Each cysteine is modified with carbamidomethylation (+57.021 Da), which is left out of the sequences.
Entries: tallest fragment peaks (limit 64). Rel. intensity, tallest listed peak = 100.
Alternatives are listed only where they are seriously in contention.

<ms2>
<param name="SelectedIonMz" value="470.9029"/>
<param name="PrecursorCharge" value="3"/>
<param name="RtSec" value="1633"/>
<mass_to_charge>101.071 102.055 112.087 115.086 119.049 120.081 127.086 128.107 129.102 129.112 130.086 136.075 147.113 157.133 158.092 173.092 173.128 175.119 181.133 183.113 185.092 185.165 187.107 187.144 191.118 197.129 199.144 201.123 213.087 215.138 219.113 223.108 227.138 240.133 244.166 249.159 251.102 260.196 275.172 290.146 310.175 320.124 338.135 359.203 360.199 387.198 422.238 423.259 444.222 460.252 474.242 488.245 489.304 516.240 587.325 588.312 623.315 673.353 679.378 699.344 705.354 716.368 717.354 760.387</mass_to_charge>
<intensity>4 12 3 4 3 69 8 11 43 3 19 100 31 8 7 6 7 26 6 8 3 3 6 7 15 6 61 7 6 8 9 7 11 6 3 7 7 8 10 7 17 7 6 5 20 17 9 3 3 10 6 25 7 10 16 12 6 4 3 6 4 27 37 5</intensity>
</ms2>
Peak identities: immonium Y = 136.075, y(1)-H2O = 129.102, y(1) = 147.113, b(4) = 488.245, y(1)-NH3 = 130.086, b(3) = 387.198, y(2) = 310.175, immonium E = 102.055, a(4) = 460.252, internal YSS-H2O = 320.124, internal YSS = 338.135, y(6) = 760.387, a(3) = 359.203, y(5) = 673.353, y(3) = 423.259, a(1) = 129.112, immonium R-NH3 = 112.087
Match: RTETYSSYIYK [99%]
PTMs: none
Elemental formula: C64H95N15O21
Monoisotopic mass: 1409.6827 Da
Explained intensity: 37%
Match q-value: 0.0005
Source protein: Histone H2B (PTTT1_LOCUS53514, A0A8J9X8R4)
Organism: Phaeodactylum tricornutum
Neutral mass: 1409.687 Da
Stretches of unproven order: R1-E3, S7-Y8

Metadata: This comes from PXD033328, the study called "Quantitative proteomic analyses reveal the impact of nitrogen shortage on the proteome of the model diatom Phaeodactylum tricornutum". The sample was sourced from Phaeodactylum tricornutum. Experimental condition: strain: Pt1 CCMP2561; material: cells; time: 7 days. The proteins underwent trypsin digestion. Recorded with HCD fragmentation (instrument: Q Exactive HF).